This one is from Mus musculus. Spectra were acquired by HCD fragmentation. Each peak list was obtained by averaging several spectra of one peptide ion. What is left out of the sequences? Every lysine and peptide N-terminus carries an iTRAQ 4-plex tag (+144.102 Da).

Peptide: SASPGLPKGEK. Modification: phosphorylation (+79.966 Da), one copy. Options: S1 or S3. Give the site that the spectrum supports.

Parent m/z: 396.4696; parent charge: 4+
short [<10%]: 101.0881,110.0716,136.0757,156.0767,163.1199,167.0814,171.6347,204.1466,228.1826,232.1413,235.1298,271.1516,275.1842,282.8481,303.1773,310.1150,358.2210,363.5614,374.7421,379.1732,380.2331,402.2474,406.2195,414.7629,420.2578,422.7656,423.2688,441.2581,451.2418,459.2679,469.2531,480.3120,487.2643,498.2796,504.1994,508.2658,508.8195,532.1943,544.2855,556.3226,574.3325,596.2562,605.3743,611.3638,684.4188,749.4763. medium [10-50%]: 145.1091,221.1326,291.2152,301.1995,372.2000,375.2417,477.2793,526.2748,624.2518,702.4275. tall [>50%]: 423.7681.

The fragment evidence, b1 at 232.1413, b2 at 303.1773 and y10^3 at 451.2418, agrees with S3 but not with S1. Site assignment: S3 (SAS[+79.9663]PGLPKGEK).

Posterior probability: 99%
Peak labels:
whole tag: 145.11
a1: 204.15
b1: 232.14
a2: 275.18
y5^3: 282.85
y1: 291.22
b2: 303.18
b3-H3PO4: 372.20
y4^2: 375.24
y2-H2O: 402.25
y5-H2O^2: 414.76
y2: 420.26
y5^2: 423.77
y10^3: 451.24
y3-H2O: 459.27
b4-H3PO4: 469.25
y3: 477.28
y6^2: 480.31
y7^2: 508.82
b5-H3PO4: 526.27
PKGE internal: 556.32
a5: 596.26
b5: 624.25
y4: 749.48